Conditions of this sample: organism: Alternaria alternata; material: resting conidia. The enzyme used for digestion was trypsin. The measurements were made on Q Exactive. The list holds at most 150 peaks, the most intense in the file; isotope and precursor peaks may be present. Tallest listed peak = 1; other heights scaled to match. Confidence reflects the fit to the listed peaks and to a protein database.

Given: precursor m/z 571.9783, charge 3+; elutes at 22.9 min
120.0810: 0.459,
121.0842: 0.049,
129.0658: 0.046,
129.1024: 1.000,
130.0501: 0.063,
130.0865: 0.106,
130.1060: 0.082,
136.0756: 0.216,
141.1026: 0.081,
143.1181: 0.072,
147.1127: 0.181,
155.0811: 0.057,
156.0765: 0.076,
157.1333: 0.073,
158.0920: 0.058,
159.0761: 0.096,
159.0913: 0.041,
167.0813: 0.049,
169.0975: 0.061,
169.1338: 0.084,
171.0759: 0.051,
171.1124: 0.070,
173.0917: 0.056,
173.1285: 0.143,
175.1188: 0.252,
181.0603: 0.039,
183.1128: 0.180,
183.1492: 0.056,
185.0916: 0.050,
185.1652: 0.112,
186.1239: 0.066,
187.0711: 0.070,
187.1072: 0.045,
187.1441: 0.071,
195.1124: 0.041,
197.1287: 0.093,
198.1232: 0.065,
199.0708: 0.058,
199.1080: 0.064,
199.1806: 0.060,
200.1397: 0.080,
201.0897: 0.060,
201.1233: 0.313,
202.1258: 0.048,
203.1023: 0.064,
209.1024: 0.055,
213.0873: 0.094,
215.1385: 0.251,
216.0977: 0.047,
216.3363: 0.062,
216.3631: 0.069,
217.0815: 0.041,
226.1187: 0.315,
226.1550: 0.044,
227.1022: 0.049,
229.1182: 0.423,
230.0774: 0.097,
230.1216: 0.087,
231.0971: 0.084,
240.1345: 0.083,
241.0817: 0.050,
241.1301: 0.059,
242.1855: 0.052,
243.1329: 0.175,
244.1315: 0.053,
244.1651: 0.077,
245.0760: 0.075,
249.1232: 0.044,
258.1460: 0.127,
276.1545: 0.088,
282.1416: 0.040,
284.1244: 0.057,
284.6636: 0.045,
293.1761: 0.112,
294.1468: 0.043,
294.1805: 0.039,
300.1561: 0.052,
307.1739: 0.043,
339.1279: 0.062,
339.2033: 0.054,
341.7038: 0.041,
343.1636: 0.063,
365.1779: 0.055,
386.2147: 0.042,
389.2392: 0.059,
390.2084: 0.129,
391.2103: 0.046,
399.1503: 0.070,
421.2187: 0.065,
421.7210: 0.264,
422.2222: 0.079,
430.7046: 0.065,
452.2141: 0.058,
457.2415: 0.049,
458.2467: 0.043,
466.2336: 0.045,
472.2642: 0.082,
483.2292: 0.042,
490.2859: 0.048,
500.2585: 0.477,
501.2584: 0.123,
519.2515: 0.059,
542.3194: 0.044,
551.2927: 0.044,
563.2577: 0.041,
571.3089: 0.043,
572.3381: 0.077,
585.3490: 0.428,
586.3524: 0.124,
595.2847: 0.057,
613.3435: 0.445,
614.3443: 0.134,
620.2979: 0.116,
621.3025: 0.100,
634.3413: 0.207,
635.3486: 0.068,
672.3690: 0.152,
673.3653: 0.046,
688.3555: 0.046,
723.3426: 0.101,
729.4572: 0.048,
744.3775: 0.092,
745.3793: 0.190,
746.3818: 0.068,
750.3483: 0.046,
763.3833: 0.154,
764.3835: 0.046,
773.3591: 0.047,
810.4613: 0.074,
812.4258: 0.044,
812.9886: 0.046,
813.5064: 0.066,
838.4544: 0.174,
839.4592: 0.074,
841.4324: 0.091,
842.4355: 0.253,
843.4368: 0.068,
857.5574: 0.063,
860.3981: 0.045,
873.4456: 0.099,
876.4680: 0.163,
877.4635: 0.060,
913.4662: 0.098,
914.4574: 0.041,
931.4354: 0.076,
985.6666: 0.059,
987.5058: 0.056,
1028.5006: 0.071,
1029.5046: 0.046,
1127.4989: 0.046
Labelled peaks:
129.10 y1-H2O
130.09 y1-NH3
130.11 y1-H2O isotope
147.11 y1
241.13 b2-NH3
258.15 y2-H2O
276.15 y2
300.16 internal LEG
307.17 b5^2
339.20 internal LPQ
386.21 b3
389.24 y3
472.26 a4
483.23 b4-NH3
490.29 y4
500.26 b4
501.26 b4 isotope
551.29 y10^2
585.35 a5
586.35 a5 isotope
613.34 b5
614.34 b5 isotope
634.34 y6
635.35 y6 isotope
745.38 y7-H2O
746.38 y7-H2O isotope
763.38 y7
764.38 y7 isotope
810.46 a7
838.45 b7
839.46 b7 isotope
876.47 y8
877.46 y8 isotope
987.51 y9-NH3
Candidate sequences: {"TRQNLPQLEGSTLEK": "probable, 90%", "TRQNLPQLEGSTIEK": "outside chance, 10%"}
Precursor mass error: +4.3 ppm; Share of listed intensity explained: 34%; Bond coverage: 10 of 14; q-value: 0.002; Residues whose order the peaks leave open: T1-Q3, P6-Q7, G10-S11